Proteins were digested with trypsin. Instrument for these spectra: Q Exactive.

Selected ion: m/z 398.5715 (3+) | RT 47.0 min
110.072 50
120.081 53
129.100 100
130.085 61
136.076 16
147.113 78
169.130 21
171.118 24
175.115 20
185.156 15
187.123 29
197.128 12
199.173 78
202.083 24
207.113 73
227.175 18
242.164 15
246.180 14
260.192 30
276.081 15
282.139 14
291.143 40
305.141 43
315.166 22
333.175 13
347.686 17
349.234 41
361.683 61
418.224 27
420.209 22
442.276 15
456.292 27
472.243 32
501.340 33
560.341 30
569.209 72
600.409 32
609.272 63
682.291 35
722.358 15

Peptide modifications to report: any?
Nope.

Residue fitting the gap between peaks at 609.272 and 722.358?
The distance between the peaks is 113.086, which fits the residue mass of leucine or isoleucine (L/I), 113.084.

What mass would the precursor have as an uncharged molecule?
The value is 1192.693 Da, the product of (m/z − 1.00728) and 3.

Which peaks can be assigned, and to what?
y1: 147.113
b5: 609.272
b6++: 361.683
y1-NH3: 130.085
Imm-H: 110.072
b5++: 305.141
b7++: 418.224
b6: 722.358

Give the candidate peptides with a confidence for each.
ERGEHLLVLK
Certainty: 0.98

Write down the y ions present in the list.
y1.

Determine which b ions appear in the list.
b5, b6 and b7.

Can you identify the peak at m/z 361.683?
mz=361.683; ion=b6++; description=the first 6 residues (ERGEHL), charge 2+

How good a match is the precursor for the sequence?
We calculate m/z 398.5715, so the error is -0.1 ppm.